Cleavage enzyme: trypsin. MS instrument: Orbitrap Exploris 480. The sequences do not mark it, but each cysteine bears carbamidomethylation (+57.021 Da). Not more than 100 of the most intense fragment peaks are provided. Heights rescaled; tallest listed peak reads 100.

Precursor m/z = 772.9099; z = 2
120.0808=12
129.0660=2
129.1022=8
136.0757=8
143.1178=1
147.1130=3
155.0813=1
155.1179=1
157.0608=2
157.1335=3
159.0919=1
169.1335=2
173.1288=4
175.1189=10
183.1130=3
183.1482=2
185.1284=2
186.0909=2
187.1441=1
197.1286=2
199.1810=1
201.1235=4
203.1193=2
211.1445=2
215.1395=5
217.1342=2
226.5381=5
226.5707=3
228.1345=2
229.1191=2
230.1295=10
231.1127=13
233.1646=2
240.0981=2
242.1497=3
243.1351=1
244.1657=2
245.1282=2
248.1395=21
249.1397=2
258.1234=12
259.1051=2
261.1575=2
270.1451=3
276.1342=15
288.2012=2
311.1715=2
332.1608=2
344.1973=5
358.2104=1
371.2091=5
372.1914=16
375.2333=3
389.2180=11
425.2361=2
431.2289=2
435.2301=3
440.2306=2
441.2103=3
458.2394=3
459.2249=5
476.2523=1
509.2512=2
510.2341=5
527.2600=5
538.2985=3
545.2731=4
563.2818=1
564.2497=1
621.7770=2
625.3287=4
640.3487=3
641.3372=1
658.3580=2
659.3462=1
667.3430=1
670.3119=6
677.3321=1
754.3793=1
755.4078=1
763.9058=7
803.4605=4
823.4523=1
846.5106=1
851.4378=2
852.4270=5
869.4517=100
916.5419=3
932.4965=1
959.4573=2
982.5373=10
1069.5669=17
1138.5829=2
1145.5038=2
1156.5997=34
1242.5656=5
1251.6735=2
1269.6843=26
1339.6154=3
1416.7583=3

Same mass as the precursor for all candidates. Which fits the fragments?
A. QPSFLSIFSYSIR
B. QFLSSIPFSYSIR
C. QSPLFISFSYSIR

B fits best. b and y ion matches: 6 for A, 16 for B and 6 for C.

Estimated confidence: 0.99
Ions assigned: {"175.1189": "y1", "288.2012": "y2", "375.2333": "y3", "538.2985": "y4", "625.3287": "y5", "869.4517": "y7", "435.2301": "y7^2", "982.5373": "y8", "1069.5669": "y9", "1156.5997": "y10", "1269.6843": "y11", "1416.7583": "y12", "276.1342": "b2", "389.2180": "b3", "476.2523": "b4", "563.2818": "b5", "358.2104": "y3-NH3", "851.4378": "y7-H2O", "852.4270": "y7-NH3", "1138.5829": "y10-H2O", "1251.6735": "y11-H2O", "258.1234": "b2-H2O", "259.1051": "b2-NH3", "371.2091": "b3-H2O", "372.1914": "b3-NH3", "458.2394": "b4-H2O", "459.2249": "b4-NH3", "545.2731": "b5-H2O", "658.3580": "b6-H2O", "659.3462": "b6-NH3", "755.4078": "b7-H2O", "248.1395": "a2", "763.9058": "p-H2O^2", "173.1288": "internal LS-CO", "183.1130": "internal LS-H2O", "183.1482": "internal IP-CO", "201.1235": "internal LS", "211.1445": "internal IP", "217.1342": "internal PF-CO", "233.1646": "internal FL-CO", "245.1282": "internal PF", "261.1575": "internal FL", "332.1608": "internal PFS", "120.0808": "imm. F", "136.0757": "imm. Y"}